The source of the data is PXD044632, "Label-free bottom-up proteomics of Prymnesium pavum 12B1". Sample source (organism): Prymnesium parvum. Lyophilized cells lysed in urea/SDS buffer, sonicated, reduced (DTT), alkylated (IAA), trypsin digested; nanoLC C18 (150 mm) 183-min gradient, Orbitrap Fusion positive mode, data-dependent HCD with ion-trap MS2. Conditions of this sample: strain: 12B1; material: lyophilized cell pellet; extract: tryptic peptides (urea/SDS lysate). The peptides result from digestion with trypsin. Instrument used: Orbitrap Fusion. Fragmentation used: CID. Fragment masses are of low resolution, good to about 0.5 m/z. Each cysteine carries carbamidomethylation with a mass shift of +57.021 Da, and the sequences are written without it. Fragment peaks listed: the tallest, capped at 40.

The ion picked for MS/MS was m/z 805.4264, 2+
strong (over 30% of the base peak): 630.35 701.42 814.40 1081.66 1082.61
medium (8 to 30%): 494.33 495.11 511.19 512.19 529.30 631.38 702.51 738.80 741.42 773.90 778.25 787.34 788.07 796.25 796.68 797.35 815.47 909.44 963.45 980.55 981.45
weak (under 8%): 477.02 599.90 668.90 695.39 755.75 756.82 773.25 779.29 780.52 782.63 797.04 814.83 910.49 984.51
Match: AGGTNQPGILAPSDALK (prob. 90%)
Mods: none | Formula: C69H116N20O24 | Calculated monoisotopic mass: 1608.8471 Da | Bonds covered: 6 of 16 | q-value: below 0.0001 | Precursor neutral mass: 1608.838 Da | Residues the ladder does not order: A1-G2, G3-Q6, G8-I9, P12-K17
Ion assignments: b6-H2O at 511.19; b6-NH3 at 512.19; b6 at 529.30; y6 at 630.35; y6 isotope at 631.38; y7 at 701.42; y7 isotope at 702.51; y15++ at 741.42; precursor-H2O++ at 796.68; y8 at 814.40; b10 at 909.44; b11-NH3 at 963.45; b11 at 980.55; b11 isotope at 981.45; y10 at 984.51; y11 at 1081.66; y11 isotope at 1082.61